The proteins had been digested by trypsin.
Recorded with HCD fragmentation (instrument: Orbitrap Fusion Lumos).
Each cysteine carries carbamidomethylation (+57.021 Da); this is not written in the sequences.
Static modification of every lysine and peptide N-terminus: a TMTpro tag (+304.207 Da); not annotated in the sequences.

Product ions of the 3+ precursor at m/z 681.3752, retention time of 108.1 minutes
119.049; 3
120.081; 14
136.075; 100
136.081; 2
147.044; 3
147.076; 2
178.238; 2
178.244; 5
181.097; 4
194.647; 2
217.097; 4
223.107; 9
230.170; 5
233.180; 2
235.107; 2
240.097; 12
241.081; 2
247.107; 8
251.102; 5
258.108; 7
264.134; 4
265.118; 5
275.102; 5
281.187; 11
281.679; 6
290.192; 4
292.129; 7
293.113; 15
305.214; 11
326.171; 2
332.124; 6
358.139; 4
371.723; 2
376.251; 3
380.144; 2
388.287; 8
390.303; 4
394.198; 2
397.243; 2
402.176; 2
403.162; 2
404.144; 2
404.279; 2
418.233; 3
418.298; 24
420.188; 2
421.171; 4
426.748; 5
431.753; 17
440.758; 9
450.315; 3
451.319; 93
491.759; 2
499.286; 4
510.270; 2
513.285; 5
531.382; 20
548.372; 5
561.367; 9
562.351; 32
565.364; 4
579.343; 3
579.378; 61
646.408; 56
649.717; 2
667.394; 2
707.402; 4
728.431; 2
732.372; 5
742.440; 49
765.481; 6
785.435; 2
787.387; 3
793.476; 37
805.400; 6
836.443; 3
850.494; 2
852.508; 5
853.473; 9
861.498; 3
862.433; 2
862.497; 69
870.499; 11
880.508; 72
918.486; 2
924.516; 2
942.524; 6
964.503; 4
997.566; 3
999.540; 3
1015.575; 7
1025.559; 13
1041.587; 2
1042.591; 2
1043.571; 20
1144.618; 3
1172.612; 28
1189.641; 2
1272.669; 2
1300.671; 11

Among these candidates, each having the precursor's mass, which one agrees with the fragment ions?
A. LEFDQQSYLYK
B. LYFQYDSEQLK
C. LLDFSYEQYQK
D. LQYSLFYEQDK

Candidate C: LLDFSYEQYQK.

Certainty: 0.99
What each peak is:
- 120.081: imm F
- 136.075: imm Y
- 217.097: internal FS-H2O
- 223.107: internal SY-CO
- 235.107: internal FS
- 240.097: internal EQ-H2O
- 251.102: internal SY
- 258.108: internal EQ
- 264.134: internal QY-CO
- 265.118: internal YE-CO
- 275.102: internal YE-H2O
- 281.679: y2-NH3++
- 290.192: y2++
- 292.129: internal QY
- 293.113: internal YE
- 305.214: whole tag
- 371.723: y3++
- 380.144: internal SYE
- 390.303: a1
- 403.162: internal YEQ-H2O
- 418.298: b1
- 420.188: internal QYQ
- 421.171: internal YEQ
- 451.319: y1
- 491.759: y5-NH3++
- 531.382: b2
- 561.367: y2-H2O
- 562.351: y2-NH3
- 579.378: y2
- 646.408: b3
- 742.440: y3
- 765.481: a4
- 793.476: b4
- 852.508: a5
- 853.473: y4-NH3
- 862.497: b5-H2O
- 870.499: y4
- 880.508: b5
- 999.540: y5
- 1015.575: a6
- 1025.559: b6-H2O
- 1043.571: b6
- 1144.618: a7
- 1172.612: b7
- 1272.669: a8
- 1300.671: b8